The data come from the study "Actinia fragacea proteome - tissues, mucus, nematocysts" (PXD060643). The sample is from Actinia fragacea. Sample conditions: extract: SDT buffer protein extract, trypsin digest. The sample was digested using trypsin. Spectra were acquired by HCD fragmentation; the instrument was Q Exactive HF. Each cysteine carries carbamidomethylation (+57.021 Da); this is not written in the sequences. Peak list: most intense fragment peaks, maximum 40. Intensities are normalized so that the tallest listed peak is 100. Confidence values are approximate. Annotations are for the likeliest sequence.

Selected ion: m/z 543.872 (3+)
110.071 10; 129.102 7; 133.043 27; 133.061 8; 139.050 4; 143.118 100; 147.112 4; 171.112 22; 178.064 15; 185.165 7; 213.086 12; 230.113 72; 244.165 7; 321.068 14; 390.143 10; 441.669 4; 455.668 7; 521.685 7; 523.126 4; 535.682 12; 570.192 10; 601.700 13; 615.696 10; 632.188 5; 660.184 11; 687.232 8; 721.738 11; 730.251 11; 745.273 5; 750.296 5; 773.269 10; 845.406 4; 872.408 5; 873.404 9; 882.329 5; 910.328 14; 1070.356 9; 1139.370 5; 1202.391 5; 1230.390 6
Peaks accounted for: {"a2": 143.118, "y2": 230.113, "imm C(cam)": 133.043, "b2": 171.112, "internal CC": 321.068, "y2-NH3": 213.086, "y11^2": 730.251, "y11-NH3^2": 721.738, "imm H": 110.071, "y3": 390.143, "y1": 133.061, "y5": 687.232, "internal CCSD": 523.126}
First choice: AVCCSDHIHCCPN 90%
Mods: only the fixed ones | Formula: C62H96N22O22S4 | Theoretical neutral mass: 1628.5952 Da | Backbone bonds with an ion: 5 of 12 | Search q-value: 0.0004 | Source protein: Progranulin-like (LOC116298313, A0A6P8IC93) | Location: 154-166 | Precursor neutral mass: 1628.594 Da | Specificity: one end was not made by the enzyme | Order not shown by the fragments: A1-V2, C3-I8, H9-C10